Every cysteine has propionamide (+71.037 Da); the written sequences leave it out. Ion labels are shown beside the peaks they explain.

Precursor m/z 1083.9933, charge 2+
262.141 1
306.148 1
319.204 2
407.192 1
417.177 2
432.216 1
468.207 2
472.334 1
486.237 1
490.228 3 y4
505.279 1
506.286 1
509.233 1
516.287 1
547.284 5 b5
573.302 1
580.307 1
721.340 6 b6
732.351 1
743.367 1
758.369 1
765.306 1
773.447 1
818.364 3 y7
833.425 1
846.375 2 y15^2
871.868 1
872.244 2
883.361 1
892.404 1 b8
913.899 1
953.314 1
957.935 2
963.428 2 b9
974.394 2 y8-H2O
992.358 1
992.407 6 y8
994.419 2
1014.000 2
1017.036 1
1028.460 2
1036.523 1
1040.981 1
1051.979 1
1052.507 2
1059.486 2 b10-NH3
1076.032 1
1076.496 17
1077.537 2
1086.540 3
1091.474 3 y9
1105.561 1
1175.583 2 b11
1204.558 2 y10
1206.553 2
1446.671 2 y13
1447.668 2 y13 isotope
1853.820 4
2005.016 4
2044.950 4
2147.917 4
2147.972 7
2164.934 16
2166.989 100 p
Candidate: ALQYACGNALVCDNVEDAR
Est. probability: 99%
Theoretical neutral mass: 2165.9834 Da | Precursor error: -5.2 ppm | Share of listed intensity explained: 55% | Source protein: Structural maintenance of chromosomes protein 1A (SMC1A, Q14683) | Protein positions: 608-626 | Measured neutral mass: 2165.972 Da | Residues the ladder does not order: A1-Y4, G7-N8, D13-V15, E16-R19

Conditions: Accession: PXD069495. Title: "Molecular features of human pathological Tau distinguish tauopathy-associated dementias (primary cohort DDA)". Origin (species): Homo sapiens. Sample details: material: cerebral cortex; clinical group: chronic traumatic encephalopathy; extract: sarkosyl-insoluble fraction. Protease used: trypsin. Mass spectrometer used: timsTOF Pro.